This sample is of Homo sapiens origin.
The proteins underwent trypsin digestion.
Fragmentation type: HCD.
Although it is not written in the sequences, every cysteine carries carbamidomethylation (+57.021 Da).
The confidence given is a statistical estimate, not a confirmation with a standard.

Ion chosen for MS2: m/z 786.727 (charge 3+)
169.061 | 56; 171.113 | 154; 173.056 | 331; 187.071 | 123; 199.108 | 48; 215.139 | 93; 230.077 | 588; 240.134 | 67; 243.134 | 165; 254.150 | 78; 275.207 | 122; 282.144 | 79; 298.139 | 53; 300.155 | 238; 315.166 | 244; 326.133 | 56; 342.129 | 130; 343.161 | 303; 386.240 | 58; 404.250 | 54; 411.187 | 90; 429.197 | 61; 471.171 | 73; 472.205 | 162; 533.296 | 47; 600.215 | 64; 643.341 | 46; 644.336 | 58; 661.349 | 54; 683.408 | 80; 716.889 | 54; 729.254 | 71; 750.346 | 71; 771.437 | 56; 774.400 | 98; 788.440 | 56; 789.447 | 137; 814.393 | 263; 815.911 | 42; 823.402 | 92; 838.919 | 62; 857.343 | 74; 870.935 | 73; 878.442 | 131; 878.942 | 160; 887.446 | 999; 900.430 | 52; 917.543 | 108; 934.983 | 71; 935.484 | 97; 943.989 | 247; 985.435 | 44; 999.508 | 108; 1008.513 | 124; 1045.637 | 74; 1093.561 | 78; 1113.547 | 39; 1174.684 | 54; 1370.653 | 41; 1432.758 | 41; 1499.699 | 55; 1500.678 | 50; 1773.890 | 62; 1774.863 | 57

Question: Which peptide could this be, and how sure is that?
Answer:
#1 [Carbamyl]-EGLELPEDEEEKKKQEEKK 0.99

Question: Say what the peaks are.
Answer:
* 171.11 = int(GL)
* 173.06 = b1
* 215.14 = int(LE-CO)
* 230.08 = b2
* 243.13 = int(LE)
* 275.21 = y2
* 282.14 = int(GLE-H2O)
* 300.16 = int(GLE)
* 315.17 = a3
* 342.13 = int(PED)
* 343.16 = b3
* 386.24 = y3-H2O
* 404.25 = y3
* 471.17 = int(PEDE)
* 472.21 = b4
* 533.30 = y4
* 600.22 = int(PEDEE)
* 643.34 = y5-H2O
* 661.35 = y5
* 716.89 = y11^2+
* 729.25 = int(PEDEEE)
* 771.44 = y6-H2O
* 774.40 = y12^2+
* 789.45 = y6
* 838.92 = y13^2+
* 878.44 = y14-H2O^2+
* 878.94 = y14-NH3^2+
* 887.45 = y14^2+
* 917.54 = y7
* 934.98 = y15-H2O^2+
* 935.48 = y15-NH3^2+
* 943.99 = y15^2+
* 999.51 = y16-H2O^2+
* 1008.51 = y16^2+
* 1045.64 = y8
* 1093.56 = y18^2+
* 1174.68 = y9
* 1432.76 = y11
* 1773.89 = y14

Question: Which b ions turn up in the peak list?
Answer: b1, b2, b3 and b4.

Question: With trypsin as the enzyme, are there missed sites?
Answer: 4 altogether: after K12, K13, K14 and K18.

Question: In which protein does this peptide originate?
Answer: Putative heat shock protein HSP 90-alpha A5 (HSP90AA5P, Q58FG0), residues 232 to 250 (shared; other genes: 1).